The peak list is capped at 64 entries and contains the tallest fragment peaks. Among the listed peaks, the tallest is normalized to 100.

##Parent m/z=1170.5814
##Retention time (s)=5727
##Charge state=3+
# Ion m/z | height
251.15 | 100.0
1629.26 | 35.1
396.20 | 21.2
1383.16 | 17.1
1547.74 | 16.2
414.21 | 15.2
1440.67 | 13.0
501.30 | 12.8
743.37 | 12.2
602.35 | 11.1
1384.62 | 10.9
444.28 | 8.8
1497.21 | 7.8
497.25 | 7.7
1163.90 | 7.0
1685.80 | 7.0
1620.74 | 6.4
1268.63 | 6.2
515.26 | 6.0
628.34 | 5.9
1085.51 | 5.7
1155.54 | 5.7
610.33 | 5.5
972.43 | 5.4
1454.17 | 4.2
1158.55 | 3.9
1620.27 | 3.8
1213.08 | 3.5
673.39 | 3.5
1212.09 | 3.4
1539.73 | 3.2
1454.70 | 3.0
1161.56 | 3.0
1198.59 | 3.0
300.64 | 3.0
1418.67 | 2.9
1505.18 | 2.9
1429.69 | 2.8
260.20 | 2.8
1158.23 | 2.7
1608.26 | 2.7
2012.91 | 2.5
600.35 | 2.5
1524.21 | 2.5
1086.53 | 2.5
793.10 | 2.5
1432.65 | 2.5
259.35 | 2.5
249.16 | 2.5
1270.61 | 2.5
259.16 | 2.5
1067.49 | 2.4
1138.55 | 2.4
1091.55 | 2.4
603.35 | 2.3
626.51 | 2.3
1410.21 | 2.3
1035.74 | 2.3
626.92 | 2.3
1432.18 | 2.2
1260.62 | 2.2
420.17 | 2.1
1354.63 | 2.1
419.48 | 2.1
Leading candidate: HLYTLDGGDIINALCFSPNRYWLCAATGPSIK (probable, 90%)
Mods: none
Molecular formula: C159H241N41O45S2
Error: -1.4 ppm
Explained intensity: 51%
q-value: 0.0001
Protein match: Small ribosomal subunit protein RACK1 (RACK1, P63244)
Location: 226-257
Taxon: Homo sapiens
Peak assignments: 260.20 = y2 | 444.28 = y4 | 501.30 = y5 | 602.35 = y6 | 673.39 = y7 | 251.15 = b2 | 414.21 = b3 | 515.26 = b4 | 628.34 = b5 | 743.37 = b6 | 972.43 = b9 | 1085.51 = b10 | 1198.59 = b11 | 1454.70 = b26²⁺ | 396.20 = b3-H2O | 497.25 = b4-H2O | 610.33 = b5-H2O | 600.35 = a5

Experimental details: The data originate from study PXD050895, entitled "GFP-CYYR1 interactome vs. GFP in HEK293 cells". The specimen is from Homo sapiens. GFP-Trap pull-down from transfected HEK293 lysates, on-bead trypsin/LysC digestion, C18 StageTip desalting; nanoLC (50 cm C18, 91 min gradient) on Q Exactive HF-X, data-dependent top-20 HCD, label-free quantification. Proteins were digested with trypsin. MS/MS on Q Exactive HF-X, fragmentation by HCD.